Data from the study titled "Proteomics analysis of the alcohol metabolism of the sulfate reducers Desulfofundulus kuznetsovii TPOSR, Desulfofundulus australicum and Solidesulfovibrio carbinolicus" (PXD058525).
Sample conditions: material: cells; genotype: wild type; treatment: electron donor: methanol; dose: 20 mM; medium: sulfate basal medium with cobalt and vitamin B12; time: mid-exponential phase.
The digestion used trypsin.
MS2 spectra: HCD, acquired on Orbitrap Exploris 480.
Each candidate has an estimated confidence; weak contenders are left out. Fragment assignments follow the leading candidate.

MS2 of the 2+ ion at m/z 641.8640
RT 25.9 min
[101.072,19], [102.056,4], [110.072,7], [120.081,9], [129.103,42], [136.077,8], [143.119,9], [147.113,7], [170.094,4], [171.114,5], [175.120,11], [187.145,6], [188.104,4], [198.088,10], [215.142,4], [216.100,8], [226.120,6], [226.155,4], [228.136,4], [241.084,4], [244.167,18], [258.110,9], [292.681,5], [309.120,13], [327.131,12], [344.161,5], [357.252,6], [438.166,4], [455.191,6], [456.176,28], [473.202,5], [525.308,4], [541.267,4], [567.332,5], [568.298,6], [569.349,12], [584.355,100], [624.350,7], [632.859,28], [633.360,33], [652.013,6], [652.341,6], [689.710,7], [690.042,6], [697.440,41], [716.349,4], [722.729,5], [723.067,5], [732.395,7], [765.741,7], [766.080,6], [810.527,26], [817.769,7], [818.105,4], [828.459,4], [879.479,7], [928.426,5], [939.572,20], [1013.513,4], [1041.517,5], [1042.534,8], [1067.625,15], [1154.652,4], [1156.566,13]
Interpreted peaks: 175.120 -> y1 | 584.355 -> y5 | 292.681 -> y5++ | 697.440 -> y6 | 810.527 -> y7 | 939.572 -> y8 | 1067.625 -> y9 | 1154.652 -> y10 | 216.100 -> b2 | 344.161 -> b3 | 473.202 -> b4 | 567.332 -> y5-NH3 | 525.308 -> y9-H2O++ | 198.088 -> b2-H2O | 327.131 -> b3-NH3 | 455.191 -> b4-H2O | 456.176 -> b4-NH3 | 101.072 -> a1 | 188.104 -> a2 | 632.859 -> p-H2O++ | 226.120 -> internal PQ | 258.110 -> internal QE | 102.056 -> imm(E) | 633.360 -> p-H2O++ isotope
Putative IDs:
1) QSQEIIPQIAR - 0.99
Formula: C55H95N17O18 | Calculated mass: 1281.7041 Da | Explained intensity: 58% | Cleavages seen: 7 of 10 | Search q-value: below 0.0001 | Source protein: ATPase (C3Y92_17605, A0A4P6HRT3)